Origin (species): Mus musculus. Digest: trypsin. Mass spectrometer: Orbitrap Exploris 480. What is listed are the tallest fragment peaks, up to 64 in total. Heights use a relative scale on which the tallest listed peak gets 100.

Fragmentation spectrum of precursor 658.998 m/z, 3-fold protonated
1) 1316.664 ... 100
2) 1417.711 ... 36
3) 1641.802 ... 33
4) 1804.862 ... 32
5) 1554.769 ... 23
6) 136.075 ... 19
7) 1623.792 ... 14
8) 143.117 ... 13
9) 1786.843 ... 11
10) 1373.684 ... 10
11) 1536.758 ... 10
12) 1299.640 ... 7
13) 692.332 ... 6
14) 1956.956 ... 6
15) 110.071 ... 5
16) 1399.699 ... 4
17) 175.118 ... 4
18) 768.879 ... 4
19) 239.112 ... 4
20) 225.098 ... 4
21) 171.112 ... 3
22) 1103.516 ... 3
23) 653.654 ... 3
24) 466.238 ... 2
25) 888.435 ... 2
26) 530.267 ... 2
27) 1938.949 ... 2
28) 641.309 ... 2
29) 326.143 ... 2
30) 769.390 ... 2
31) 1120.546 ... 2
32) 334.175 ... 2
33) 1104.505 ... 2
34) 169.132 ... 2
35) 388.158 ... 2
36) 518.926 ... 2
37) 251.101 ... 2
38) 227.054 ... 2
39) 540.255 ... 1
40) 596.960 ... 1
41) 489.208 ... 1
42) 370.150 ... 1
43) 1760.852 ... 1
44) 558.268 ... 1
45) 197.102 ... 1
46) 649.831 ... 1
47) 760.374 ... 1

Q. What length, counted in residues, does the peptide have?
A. Its length is 17 residues.

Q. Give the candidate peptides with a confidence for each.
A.
1. GIYSHTPVSQGRPEQYR | 0.99

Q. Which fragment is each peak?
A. imm. H at 110.07, imm. Y at 136.08, a2 at 143.12, b2 at 171.11, y1 at 175.12, internal-SH-CO at 197.10, internal-SH at 225.10, internal-HT at 239.11, internal-YS at 251.10, internal-SHT at 326.14, b3 at 334.18, internal-YSH-H2O at 370.15, internal-YSH at 388.16, y3 at 466.24, internal-YSHT at 489.21, a5 at 530.27, b5-H2O at 540.26, b5 at 558.27, y11-H2O^2+ at 649.83, y5 at 692.33, y13-H2O^2+ at 768.88, y7-NH3 at 888.44, y9-NH3 at 1103.52, y9 at 1120.55, y11-NH3 at 1299.64, y11 at 1316.66, y12-H2O at 1399.70, y12 at 1417.71, y13-H2O at 1536.76, y13 at 1554.77, y14-H2O at 1623.79, y14 at 1641.80, y15-H2O at 1786.84, y15 at 1804.86

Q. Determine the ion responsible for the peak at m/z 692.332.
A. What appears at m/z 692.332 is y5, namely the last 5 residues (PEQYR), charge 1+.

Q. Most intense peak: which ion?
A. m/z 1316.664 is assigned as y11, that is, the last 11 residues (PVSQGRPEQYR), charge 1+.

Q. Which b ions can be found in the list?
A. b2, b3 and b5.

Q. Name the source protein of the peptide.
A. Tubulointerstitial nephritis antigen-like (Tinagl1, Q99JR5), residues 378 to 394.